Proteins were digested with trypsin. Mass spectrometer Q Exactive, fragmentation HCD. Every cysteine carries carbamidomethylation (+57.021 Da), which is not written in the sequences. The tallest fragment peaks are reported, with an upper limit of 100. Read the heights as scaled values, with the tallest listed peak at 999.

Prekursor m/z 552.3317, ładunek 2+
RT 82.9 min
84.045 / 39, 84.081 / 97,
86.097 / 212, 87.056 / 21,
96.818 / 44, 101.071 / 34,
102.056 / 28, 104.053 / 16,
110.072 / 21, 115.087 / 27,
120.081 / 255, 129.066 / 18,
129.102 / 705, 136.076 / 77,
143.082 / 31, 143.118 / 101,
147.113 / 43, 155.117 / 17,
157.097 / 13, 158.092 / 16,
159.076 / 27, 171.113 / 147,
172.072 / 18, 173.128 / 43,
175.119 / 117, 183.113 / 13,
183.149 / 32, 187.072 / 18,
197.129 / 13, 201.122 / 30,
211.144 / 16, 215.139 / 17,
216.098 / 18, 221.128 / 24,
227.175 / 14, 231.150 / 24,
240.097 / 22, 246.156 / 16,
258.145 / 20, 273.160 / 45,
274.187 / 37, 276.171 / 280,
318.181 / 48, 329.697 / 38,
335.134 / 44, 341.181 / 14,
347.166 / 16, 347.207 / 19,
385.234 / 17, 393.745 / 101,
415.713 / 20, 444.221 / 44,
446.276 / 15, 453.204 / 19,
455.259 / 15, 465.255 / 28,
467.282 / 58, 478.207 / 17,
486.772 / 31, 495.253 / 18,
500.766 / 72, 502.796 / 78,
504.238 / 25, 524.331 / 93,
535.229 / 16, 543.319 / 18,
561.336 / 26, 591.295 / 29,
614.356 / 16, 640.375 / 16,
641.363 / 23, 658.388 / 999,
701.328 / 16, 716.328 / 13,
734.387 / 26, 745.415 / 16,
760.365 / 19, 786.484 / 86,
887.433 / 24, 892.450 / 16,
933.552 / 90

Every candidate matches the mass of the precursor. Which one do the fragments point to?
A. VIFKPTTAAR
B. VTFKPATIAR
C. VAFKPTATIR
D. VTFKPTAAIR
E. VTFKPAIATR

Answer: C (VAFKPTATIR). The matched b and y ions number 3 for A, 5 for B, 12 for C, 4 for D and 5 for E.

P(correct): 99%
Peak annotations: imm. K-NH3 (84.081); imm. L/I (86.097); imm. F (120.081); a2 (143.118); y1-NH3 (158.092); b2 (171.113); y1 (175.119); int TI-H2O (197.129); int TI (215.139); int FK (276.171); b3 (318.181); y6++ (329.697); int AFK (347.207); y7-NH3++ (385.234); y7++ (393.745); b4 (446.276); y8++ (467.282); y9++ (502.796); y5 (561.336); y6-H2O (640.375); y6-NH3 (641.363); y6 (658.388); y7 (786.484); y8 (933.552)